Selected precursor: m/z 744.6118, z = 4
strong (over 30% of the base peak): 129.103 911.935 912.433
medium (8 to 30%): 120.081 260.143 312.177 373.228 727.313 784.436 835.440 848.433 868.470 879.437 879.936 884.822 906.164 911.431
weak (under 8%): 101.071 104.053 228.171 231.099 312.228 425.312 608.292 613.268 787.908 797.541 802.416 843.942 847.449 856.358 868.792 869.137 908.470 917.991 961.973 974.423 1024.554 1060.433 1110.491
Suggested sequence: VKTELSVSYVDHNTLQTGFENADDHR (prob. 90%)
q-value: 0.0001; Source protein: Aconitase (SAMN02745219_01632, A0A1M6G4Z4); Residues: 54-79; Neutral mass: 2974.418 Da
Labelled peaks: 312.177 y2; 613.268 y5; 727.313 y6; 856.358 y7; 1060.433 y9; 228.171 b2; 843.942 b15++; 101.071 imm(Q); 120.081 imm(F)

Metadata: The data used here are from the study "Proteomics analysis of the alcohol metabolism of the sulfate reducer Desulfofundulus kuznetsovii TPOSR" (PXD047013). Source species: Desulfofundulus sp. TPOSR. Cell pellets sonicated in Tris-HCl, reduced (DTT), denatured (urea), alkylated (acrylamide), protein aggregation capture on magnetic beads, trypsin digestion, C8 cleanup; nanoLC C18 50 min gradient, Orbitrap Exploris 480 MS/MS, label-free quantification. Recorded for this sample: strain: TPOSR (DSM 110707); genome: GCF_011393055.1; material: cells; treatment: lactate (20 mM) as electron donor; time: mid-exponential phase. The proteins underwent trypsin digestion. Which instrument and fragmentation? Orbitrap Exploris 480 and HCD.